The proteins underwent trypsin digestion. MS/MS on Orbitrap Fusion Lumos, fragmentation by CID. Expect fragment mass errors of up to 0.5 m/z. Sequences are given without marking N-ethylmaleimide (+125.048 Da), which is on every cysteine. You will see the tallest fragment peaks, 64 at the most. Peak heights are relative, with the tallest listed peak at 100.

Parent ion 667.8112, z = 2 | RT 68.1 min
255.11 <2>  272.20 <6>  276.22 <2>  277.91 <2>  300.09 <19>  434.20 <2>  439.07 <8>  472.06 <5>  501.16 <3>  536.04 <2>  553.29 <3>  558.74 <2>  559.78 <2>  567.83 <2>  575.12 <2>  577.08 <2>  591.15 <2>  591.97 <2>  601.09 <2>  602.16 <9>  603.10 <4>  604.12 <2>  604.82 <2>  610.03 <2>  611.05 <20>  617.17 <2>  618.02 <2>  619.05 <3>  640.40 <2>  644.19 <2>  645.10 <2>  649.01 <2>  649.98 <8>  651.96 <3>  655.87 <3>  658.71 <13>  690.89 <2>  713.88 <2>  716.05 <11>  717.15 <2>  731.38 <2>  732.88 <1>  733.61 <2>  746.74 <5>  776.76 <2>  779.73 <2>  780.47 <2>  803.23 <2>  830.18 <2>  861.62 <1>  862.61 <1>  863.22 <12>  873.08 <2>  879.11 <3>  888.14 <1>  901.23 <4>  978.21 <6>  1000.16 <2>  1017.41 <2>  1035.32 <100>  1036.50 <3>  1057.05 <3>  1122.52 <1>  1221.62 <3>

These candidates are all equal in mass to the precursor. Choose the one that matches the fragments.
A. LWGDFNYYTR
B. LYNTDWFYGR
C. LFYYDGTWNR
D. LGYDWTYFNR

A, which is LWGDFNYYTR.

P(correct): 0.99
Peak assignments:
m/z 439.07: y3
m/z 602.16: y4
m/z 716.05: y5
m/z 863.22: y6
m/z 978.21: y7
m/z 1035.32: y8
m/z 611.05: y9^2+
m/z 300.09: b2
m/z 472.06: b4
m/z 619.05: b5
m/z 1017.41: y8-H2O
m/z 591.15: a5
m/z 658.71: parent-H2O^2+
m/z 603.10: y4 13C
m/z 717.15: y5 13C
m/z 1036.50: y8 13C